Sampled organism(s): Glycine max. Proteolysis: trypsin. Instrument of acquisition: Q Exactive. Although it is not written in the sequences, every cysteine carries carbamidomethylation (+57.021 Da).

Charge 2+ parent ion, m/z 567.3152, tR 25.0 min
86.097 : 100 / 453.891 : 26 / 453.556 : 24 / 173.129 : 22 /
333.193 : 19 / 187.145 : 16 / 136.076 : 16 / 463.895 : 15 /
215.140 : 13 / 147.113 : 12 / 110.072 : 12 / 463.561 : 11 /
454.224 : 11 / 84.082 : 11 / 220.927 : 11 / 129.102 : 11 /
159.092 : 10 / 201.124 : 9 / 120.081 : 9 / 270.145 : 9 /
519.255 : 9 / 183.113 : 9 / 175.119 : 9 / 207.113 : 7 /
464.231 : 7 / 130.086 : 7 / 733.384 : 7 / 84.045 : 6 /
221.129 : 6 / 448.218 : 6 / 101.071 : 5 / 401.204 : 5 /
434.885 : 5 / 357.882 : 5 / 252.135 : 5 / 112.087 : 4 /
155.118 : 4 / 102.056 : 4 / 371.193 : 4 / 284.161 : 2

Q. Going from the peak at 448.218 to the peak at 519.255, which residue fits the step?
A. The difference is 71.037, which corresponds to alanine (A), residue mass 71.037.

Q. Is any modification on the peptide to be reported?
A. No modifications to list.

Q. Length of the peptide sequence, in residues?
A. 10 residues.

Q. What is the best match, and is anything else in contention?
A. LSSITIADWK
Assignment confidence: 0.99

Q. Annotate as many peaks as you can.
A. y1 147.113; y2 333.193; y3 448.218; y4 519.255; y6 733.384; b2 201.124; y1-H2O 129.102; y1-NH3 130.086; b2-H2O 183.113; b3-H2O 270.145; a2 173.129; int IT-CO 187.145; int IT 215.140; int TIAD 401.204; immonium K-NH3 84.082; immonium L/I 86.097; immonium W 159.092

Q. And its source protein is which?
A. Leucine rich repeat protein (LOC100804739, C6ZS03), residues 109 to 118.

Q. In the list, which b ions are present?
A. b2.

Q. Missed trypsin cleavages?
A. None were missed.

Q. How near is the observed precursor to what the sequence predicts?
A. Calculated m/z 567.3137 implies an error of +2.7 ppm.